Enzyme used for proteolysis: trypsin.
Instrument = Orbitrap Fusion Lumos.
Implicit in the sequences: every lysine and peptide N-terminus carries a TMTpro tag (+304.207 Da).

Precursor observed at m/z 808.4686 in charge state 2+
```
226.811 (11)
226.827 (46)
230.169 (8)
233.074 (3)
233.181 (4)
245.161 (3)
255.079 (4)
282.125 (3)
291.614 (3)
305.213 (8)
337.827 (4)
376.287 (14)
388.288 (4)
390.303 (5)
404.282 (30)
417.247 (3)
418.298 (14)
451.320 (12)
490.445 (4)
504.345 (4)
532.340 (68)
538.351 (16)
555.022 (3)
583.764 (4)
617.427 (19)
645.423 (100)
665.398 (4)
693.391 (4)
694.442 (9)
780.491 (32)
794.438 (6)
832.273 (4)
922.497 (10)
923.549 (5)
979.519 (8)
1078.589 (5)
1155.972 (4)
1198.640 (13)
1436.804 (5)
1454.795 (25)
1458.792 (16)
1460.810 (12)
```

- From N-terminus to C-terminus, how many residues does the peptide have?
  10 residues long.

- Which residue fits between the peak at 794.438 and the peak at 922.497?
  A gap of 128.059 fits glutamine (Q), residue mass 128.059.

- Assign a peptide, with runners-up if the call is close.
  LGSMTQGVSK
Certainty: 99%

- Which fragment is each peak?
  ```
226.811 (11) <n/a>
226.827 (46) <n/a>
230.169 (8) <n/a>
233.074 (3) <n/a>
233.181 (4) <n/a>
245.161 (3) <n/a>
255.079 (4) <n/a>
282.125 (3) <n/a>
291.614 (3) <n/a>
305.213 (8) <cleaved tag>
337.827 (4) <n/a>
376.287 (14) <n/a>
388.288 (4) <n/a>
390.303 (5) <a(1)>
404.282 (30) <n/a>
417.247 (3) <n/a>
418.298 (14) <b(1)>
451.320 (12) <y(1)>
490.445 (4) <n/a>
504.345 (4) <n/a>
532.340 (68) <n/a>
538.351 (16) <y(2)>
555.022 (3) <n/a>
583.764 (4) <n/a>
617.427 (19) <n/a>
645.423 (100) <n/a>
665.398 (4) <a(4)>
693.391 (4) <b(4)>
694.442 (9) <y(4)>
780.491 (32) <n/a>
794.438 (6) <b(5)>
832.273 (4) <n/a>
922.497 (10) <b(6)>
923.549 (5) <y(6)>
979.519 (8) <b(7)>
1078.589 (5) <b(8)>
1155.972 (4) <n/a>
1198.640 (13) <y(9)>
1436.804 (5) <n/a>
1454.795 (25) <n/a>
1458.792 (16) <n/a>
1460.810 (12) <n/a>
```

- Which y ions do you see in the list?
  y1, y2, y4, y6 and y9.

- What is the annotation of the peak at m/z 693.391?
  It is b(4) at m/z 693.391: the first 4 residues (LGSM), charge 1+.

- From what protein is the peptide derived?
  RNA polymerase sigma factor 70 region 4 type 2 domain-containing protein (Bd0213, Q6MR83), residues 139 to 148.